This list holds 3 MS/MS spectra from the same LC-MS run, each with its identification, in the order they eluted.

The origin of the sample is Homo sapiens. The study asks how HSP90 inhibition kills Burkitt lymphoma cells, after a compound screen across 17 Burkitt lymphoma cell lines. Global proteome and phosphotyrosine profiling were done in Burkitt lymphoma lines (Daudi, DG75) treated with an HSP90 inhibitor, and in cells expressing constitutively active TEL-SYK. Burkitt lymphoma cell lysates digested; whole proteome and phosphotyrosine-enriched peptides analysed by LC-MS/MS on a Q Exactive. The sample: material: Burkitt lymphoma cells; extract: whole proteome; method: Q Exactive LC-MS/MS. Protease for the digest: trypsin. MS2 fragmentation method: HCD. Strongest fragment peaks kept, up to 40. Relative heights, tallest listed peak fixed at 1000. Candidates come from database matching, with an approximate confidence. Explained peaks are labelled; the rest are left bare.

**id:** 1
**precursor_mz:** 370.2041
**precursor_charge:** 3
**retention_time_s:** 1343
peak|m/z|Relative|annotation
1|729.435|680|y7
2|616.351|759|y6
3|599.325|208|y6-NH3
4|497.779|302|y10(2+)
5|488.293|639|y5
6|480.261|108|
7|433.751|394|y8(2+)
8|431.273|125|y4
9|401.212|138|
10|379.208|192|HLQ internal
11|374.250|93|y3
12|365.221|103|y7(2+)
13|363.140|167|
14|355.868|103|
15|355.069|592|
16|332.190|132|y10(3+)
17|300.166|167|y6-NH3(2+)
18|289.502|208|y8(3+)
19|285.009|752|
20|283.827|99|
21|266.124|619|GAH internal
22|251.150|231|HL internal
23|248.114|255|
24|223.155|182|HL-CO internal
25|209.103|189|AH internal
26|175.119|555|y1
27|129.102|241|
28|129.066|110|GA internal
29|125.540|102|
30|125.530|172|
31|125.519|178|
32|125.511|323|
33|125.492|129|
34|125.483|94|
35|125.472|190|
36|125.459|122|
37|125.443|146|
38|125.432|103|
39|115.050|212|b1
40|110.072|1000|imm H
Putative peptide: [Carbamyl]-AGAHLQGGAKR
Match confidence: high, 99%
Monoisotopic mass: 1107.5897 Da; Cleavages seen: 8 of 10; Residues the ladder does not order: G2-A3, A9-K10

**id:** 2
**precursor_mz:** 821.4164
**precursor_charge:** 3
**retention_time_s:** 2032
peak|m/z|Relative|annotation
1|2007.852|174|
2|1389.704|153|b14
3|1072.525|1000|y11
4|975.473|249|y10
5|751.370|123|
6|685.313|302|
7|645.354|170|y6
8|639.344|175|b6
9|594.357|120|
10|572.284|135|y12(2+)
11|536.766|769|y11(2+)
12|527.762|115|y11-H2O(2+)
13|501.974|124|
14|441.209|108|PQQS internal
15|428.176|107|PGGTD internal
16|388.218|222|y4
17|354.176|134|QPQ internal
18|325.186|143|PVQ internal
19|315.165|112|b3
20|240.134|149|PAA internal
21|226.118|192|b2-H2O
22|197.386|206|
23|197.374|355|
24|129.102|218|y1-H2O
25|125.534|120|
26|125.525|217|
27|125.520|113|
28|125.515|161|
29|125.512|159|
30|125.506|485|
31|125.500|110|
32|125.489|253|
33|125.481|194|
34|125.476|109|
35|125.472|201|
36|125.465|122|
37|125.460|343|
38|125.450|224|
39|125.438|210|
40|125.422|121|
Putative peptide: DKAPVQPQQSPAAAPGGTDEKPSGK with an M+1 precursor
Match confidence: fairly high, 90%
Monoisotopic mass: 2460.2245 Da; Cleavages seen: 7 of 24; Residues the ladder does not order: D1-A3, P4-Q6, P7-A13, G16-D19, E20-K21, P22-K25

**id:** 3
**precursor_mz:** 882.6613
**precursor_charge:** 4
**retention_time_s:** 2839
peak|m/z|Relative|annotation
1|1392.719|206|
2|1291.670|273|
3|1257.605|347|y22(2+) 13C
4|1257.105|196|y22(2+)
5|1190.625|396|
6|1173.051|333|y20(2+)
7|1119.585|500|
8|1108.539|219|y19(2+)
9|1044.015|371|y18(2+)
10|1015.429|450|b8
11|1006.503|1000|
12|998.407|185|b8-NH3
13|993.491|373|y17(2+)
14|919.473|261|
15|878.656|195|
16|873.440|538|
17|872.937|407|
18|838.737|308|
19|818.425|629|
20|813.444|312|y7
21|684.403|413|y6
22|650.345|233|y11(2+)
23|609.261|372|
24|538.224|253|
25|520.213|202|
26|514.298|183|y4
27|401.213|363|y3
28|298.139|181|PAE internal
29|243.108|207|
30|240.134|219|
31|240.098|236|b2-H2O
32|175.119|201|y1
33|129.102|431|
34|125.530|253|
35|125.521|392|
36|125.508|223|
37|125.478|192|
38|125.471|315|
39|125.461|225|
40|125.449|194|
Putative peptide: [Acetyl]-SQKQEEENPAEETGEEKQDTQEKEGILPER
Match confidence: fairly high, 90%
Monoisotopic mass: 3526.6183 Da; Cleavages seen: 11 of 29; Residues the ladder does not order: S1-N8, P9-A10, G14-D19, T20-K23, G25-I26, P28-E29